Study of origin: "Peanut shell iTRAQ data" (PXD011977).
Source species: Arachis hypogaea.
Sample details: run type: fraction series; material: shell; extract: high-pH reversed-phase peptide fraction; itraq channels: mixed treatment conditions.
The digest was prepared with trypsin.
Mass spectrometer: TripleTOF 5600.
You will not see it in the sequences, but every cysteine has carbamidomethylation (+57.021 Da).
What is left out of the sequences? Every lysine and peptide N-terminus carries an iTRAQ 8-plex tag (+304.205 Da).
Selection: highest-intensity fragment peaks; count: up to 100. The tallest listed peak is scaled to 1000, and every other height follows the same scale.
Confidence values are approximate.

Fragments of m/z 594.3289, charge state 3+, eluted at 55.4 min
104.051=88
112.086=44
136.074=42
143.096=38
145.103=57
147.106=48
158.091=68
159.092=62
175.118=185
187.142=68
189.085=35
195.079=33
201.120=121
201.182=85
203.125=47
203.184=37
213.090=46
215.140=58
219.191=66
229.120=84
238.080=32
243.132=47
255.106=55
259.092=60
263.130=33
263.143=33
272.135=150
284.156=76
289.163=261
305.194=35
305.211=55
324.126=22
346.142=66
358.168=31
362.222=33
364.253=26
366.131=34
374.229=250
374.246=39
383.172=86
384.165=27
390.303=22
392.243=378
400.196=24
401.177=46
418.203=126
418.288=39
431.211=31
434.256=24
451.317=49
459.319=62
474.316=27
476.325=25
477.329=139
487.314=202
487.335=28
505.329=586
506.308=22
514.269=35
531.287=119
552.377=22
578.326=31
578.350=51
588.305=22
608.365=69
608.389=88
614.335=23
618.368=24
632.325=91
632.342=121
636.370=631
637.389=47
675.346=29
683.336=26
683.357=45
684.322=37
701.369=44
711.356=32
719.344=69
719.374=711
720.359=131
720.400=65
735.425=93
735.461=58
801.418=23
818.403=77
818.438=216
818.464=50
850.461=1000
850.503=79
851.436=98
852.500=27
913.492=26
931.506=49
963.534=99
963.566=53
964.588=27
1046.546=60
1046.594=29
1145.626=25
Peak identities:
m/z 175.118: y1 +R
m/z 289.163: y2 +N
m/z 418.203: y3 +E
m/z 531.287: y4 +L
m/z 632.342: y5 +T
m/z 719.374: y6 +S
m/z 818.438: y7 +V
m/z 931.506: y8 +L
m/z 1046.546: y9 +D
m/z 1145.626: y10 +V
m/z 392.243: b1 +S
m/z 505.329: b2 +L
m/z 636.370: b3 +M
m/z 735.425: b4 +V
m/z 850.461: b5 +D
m/z 963.534: b6 +L
m/z 158.091: y1-NH3
m/z 272.135: y2-NH3
m/z 400.196: y3-H2O
m/z 401.177: y3-NH3
m/z 514.269: y4-NH3
m/z 614.335: y5-H2O
m/z 701.369: y6-H2O
m/z 801.418: y7-NH3
m/z 487.314: b2-H2O
m/z 618.368: b3-H2O
m/z 364.253: a1
m/z 477.329: a2
m/z 608.365: a3
m/z 187.142: internal TL-CO
m/z 189.085: internal ST
m/z 215.140: internal TL
m/z 243.132: internal LE
m/z 346.142: internal MVD
m/z 431.211: internal STLE
m/z 104.051: imm. M
m/z 112.086: imm. R-NH3
m/z 305.211: cleaved tag
Top hit: SLMVDLVSTLENR - 0.99
Modified residues: only the fixed ones | Molecular formula: C69[13C]7H133N20[15N]O25S | Precursor error: -3.3 ppm | Explained intensity: 65% | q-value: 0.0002